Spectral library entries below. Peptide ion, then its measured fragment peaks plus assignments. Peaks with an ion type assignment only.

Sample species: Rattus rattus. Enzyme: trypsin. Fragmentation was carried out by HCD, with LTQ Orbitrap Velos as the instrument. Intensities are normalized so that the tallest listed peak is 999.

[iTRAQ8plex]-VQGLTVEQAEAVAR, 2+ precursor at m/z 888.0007
101.071	170	imm(Q)
102.055	129	imm(E)
112.087	144	imm(R-NH3)
158.093	440	y1-NH3
175.120	999	y1
229.132	288	y2-NH3
246.158	176	y2
254.151	462	int. GLT-H2O
272.125	333	int. AEA
272.161	247	int. GLT
299.173	233	int. QGL
305.210	194	whole tag
311.137	371	int. EQA-H2O
329.146	287	int. EQA
357.177	111	int. VEQ
376.285	243	a1
404.280	641	b1
416.263	389	y4
532.339	216	b2
589.361	261	b3
702.446	121	b4
785.481	133	b5-H2O
Certainty: 99%

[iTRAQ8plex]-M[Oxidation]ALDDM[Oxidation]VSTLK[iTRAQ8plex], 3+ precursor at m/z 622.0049
305.210	172	whole tag
344.147	78	int. LDD
378.097	114	int. DDM[Oxidation]
415.183	66	int. ALDD
451.315	999	y1
452.245	846	b1
459.285	204	b2-CH4SO
495.288	150	a2
523.282	828	b2
564.398	288	y2
572.366	136	b3-CH4SO
636.368	220	b3
665.449	179	y3
687.396	192	b4-CH4SO
751.395	123	b4
752.483	169	y4
802.422	556	b5-CH4SO
866.421	911	b5
949.459	262	b6-CH4SO
1013.457	182	b6
Certainty: 99%